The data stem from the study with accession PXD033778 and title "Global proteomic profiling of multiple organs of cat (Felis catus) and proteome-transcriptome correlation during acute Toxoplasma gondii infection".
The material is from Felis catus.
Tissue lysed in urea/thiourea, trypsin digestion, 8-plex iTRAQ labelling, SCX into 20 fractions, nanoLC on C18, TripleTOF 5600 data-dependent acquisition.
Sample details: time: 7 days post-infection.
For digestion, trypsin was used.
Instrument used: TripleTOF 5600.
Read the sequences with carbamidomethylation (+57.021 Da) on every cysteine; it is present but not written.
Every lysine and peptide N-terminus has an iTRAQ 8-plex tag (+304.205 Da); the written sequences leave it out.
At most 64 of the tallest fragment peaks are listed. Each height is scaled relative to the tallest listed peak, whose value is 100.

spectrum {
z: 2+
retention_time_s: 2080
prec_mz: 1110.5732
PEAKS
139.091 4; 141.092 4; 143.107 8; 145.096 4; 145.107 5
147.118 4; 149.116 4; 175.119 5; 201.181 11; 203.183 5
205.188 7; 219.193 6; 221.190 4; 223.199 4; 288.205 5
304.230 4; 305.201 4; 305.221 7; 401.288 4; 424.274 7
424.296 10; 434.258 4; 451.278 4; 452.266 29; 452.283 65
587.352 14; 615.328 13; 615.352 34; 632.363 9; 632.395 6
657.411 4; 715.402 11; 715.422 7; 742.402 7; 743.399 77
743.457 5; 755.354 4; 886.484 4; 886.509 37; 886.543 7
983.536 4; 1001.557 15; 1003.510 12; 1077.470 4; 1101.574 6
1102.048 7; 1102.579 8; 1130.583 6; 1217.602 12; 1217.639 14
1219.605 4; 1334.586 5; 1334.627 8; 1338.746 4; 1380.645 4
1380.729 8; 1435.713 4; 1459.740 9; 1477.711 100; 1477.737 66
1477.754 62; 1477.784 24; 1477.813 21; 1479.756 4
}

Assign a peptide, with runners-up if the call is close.
FYQPYSEDTQQQIIR
Match confidence: 99%
Alternative assignments: n/a

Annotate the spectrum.
743.399 is b3, 1477.737 is y12, 452.283 is b1, 886.509 is y7, 615.352 is b2, 1001.557 is y8, 587.352 is a2, 1003.510 is b5, 1217.602 is y10, 715.402 is a3, 1459.740 is y12-H2O, 1334.627 is b8, 1102.048 is p-NH3++, 1130.583 is y9, 1101.574 is p-H2O++, 288.205 is y2, 175.119 is y1, 401.288 is y3, 983.536 is y8-H2O, 1219.605 is b7, 657.411 is y5

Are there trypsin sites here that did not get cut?
It has none.

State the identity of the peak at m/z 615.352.
m/z 615.352 is labelled b2, which refers to the first 2 residues (FY), charge 1+.